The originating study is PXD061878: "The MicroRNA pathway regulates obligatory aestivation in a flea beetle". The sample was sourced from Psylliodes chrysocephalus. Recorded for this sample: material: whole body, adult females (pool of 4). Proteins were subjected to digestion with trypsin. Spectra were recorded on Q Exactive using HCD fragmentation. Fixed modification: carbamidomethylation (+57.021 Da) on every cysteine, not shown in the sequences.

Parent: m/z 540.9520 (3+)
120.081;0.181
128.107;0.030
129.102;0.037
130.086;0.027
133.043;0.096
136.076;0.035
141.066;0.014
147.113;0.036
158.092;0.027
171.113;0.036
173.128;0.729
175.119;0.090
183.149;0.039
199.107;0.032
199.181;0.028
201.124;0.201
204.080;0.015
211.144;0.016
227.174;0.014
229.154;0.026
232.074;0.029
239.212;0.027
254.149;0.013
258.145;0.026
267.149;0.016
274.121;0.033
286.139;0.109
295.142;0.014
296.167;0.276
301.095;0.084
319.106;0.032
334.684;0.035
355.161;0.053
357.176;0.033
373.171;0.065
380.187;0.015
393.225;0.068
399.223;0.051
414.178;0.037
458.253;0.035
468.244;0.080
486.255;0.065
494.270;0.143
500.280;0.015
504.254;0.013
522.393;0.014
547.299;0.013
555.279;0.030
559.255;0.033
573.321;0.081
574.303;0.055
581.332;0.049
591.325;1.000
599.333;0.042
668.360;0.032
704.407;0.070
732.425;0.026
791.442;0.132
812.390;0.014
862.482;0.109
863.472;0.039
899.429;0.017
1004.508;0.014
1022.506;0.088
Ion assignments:
- y5, 591.33
- a2, 173.13
- y5++, 296.17
- b2, 201.12
- F immonium, 120.08
- y4, 494.27
- y7, 791.44
- y8, 862.48
- IGD internal, 286.14
- C(cam) immonium, 133.04
- y1, 175.12
- y9, 1022.51
- CAS-H2O internal, 301.10
- b5-H2O, 468.24
- y6, 704.41
- y3, 393.23
- b5, 486.26
- b4, 373.17
- y5-NH3, 574.30
- b4-H2O, 355.16
- IGDI internal, 399.22
- b6-H2O, 581.33
- LP-CO internal, 183.15
- IG internal, 171.11
- LC internal, 274.12
- CAS internal, 319.11
- PT internal, 199.11
- CA internal, 232.07
- IL-CO internal, 199.18
- y1-NH3, 158.09
- b3, 258.15
- b9-H2O, 899.43
- LP internal, 211.14
- CA-CO internal, 204.08
- IL internal, 227.17
- b8-H2O, 812.39
Best hit: SIGDILCASLPTFAR
How sure: confident, 99%
Molecular formula: C71H117N19O22S
Precursor error: +0.0 ppm
Share of listed intensity explained: 84%
Bonds covered: 12 of 14
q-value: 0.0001
Protein: Saposin B-type domain-containing protein (PSYICH_LOCUS3014, A0A9P0G8F9)
Order not fixed by the main ion series: S1-I2, F13-A14